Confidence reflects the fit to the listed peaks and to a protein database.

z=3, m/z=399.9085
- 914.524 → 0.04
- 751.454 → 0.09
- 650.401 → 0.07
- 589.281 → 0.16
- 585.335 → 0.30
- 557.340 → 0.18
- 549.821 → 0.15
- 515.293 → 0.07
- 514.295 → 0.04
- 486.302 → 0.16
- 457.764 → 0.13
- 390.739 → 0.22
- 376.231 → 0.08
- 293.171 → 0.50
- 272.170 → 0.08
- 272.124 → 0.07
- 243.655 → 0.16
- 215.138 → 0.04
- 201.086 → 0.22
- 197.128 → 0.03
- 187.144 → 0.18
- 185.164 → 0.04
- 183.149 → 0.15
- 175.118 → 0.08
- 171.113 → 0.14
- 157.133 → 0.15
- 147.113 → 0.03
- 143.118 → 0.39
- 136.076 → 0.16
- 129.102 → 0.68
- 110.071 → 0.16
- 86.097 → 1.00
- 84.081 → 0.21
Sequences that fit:
  VAIYTHLRPK (high)
Mods: none; Precursor error: +0.6 ppm; Share of listed intensity explained: 54%; Backbone bonds with an ion: 6 of 9; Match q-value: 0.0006; Species: Pseudomonas putida; Order not shown by the fragments: H6-P9
Matched peaks: 86.097 imm L/I | 129.102 y1-H2O | 143.118 a2 | 84.081 imm K-NH3 | 136.076 imm Y | 110.071 imm H | 549.821 y9(2+) | 171.113 b2 | 457.764 y7(2+) | 751.454 y6 | 376.231 y6(2+) | 650.401 y5 | 914.524 y7 | 147.113 y1

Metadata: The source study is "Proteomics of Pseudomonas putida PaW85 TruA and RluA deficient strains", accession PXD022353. The sample was prepared from Pseudomonas putida KT2440. enzyme=trypsin. The instrument was LTQ Orbitrap XL.